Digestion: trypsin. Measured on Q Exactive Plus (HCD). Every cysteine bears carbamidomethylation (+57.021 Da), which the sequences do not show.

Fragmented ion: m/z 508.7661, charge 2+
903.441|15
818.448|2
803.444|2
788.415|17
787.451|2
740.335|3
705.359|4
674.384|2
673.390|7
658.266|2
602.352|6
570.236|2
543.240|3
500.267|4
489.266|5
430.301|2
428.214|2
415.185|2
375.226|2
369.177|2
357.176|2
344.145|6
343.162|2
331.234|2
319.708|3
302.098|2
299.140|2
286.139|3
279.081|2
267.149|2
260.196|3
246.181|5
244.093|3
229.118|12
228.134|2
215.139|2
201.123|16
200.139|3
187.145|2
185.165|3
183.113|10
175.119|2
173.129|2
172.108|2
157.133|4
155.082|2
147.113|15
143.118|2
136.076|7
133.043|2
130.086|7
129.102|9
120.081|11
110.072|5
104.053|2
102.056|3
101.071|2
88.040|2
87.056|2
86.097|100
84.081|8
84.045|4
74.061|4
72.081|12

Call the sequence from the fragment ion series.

Precursor at m/z 508.7661 and 2+, hence neutral mass 1015.518 Da.

We read the y series from the C-terminus, starting from water plus a proton (19.018):
y1 147.113: +128.095 = K
y2 246.181: +99.068 = V
y3 375.226: +129.045 = E
y4 489.266: +114.040 = N
y5 602.352: +113.086 = L/I
y6 673.390: +71.038 = A
y7 788.415: +115.025 = D
y8 903.441: +115.026 = D
From: last y ion; to: whole peptide (MH+); difference: 113.08 = L/I

From the N-terminus, the b series, with one proton (1.007) as its origin:
b2 229.118: +228.111 = a gap, perhaps D + L/I, or E + V, or M + P
b3 344.145: +115.027 = D
b4 415.185: +71.040 = A

For the matched peptide, LDDALNEVK, the calculated mass is 1015.519 Da. The steps do not tell L from I, so the letters chosen there are not shown by the ladders.

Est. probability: 99%
Annotated peaks: {"72.081": "imm V", "84.045": "imm E-H2O", "84.081": "imm K-NH3", "86.097": "imm L/I", "87.056": "imm N", "88.040": "imm D", "102.056": "imm E", "129.102": "y1-H2O", "130.086": "y1-NH3", "147.113": "y1", "200.139": "internal LN-CO", "201.123": "a2", "228.134": "internal LN", "229.118": "b2", "244.093": "internal NE", "246.181": "y2", "302.098": "internal DDA", "343.162": "internal NEV", "344.145": "b3", "357.176": "internal LNE", "375.226": "y3", "415.185": "b4", "428.214": "internal ALNE", "489.266": "y4", "602.352": "y5", "673.390": "y6", "788.415": "y7", "903.441": "y8"}